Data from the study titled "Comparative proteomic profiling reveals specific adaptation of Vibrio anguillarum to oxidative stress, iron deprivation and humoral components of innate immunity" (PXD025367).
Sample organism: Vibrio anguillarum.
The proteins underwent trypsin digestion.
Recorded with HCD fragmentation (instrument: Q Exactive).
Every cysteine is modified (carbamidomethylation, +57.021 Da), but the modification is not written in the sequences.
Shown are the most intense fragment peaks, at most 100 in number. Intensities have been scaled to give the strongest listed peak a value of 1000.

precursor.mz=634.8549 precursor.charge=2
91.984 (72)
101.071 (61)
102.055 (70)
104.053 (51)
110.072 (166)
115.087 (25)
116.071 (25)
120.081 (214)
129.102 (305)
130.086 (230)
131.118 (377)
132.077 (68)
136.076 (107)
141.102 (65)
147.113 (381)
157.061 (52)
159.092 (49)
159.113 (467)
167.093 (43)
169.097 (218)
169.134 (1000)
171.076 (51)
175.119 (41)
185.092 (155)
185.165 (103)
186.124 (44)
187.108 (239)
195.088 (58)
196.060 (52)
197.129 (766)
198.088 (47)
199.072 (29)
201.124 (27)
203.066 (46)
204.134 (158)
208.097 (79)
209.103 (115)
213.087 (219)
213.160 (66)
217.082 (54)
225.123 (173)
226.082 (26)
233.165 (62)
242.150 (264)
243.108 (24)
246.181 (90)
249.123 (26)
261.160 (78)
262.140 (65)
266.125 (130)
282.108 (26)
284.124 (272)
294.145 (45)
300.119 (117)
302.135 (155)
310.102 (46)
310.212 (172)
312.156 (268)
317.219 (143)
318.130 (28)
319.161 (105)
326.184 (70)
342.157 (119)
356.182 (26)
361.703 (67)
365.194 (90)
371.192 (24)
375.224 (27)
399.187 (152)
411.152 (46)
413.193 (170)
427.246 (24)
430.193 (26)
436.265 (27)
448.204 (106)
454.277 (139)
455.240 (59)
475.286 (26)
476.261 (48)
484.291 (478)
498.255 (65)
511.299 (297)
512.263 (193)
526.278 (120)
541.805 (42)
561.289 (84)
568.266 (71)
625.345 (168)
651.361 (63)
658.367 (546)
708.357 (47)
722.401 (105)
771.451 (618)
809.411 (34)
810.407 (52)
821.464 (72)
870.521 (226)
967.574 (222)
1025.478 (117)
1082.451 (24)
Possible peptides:
1) VSDPVIFGHAVK | high
PTMs: none | Elemental formula: C59H93N15O16 | Mass error: +2.2 ppm | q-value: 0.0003 | Measured neutral mass: 1267.695 Da
Peaks accounted for: [(110.07, "immonium H"), (120.08, "immonium F"), (129.10, "y1-H2O"), (130.09, "y1-NH3"), (147.11, "y1"), (159.11, "a2"), (167.09, "int. GH-CO"), (169.10, "b2-H2O"), (169.13, "int. PV-CO"), (185.09, "int. DP-CO"), (185.17, "int. VI-CO"), (187.11, "b2"), (195.09, "int. GH"), (197.13, "int. PV"), (203.07, "int. SD"), (209.10, "int. HA"), (213.09, "int. DP"), (213.16, "int. VI"), (233.17, "int. IF-CO"), (246.18, "y2"), (261.16, "int. IF"), (266.13, "int. GHA"), (282.11, "int. SDP-H2O"), (284.12, "b3-H2O"), (300.12, "int. SDP"), (302.14, "b3"), (310.21, "int. PVI"), (312.16, "int. DPV"), (317.22, "y3"), (342.16, "int. FGH"), (365.19, "int. GHAV"), (371.19, "a4"), (399.19, "b4"), (413.19, "int. FGHA"), (427.25, "y8-NH3++"), (436.27, "y4-H2O"), (454.28, "y4"), (455.24, "int. IFGH"), (484.29, "y9++"), (498.26, "b5"), (511.30, "y5"), (512.26, "b10++"), (541.81, "y10++"), (651.36, "int. PVIFGH"), (658.37, "y6"), (771.45, "y7"), (870.52, "y8"), (967.57, "y9")]
Probable co-eluting peptide: IQSETFIEDGK [z=2] - y2 204.13, b2 242.15, y3 319.16, y4 448.20, y5 561.29, y6 708.36, y9 1025.48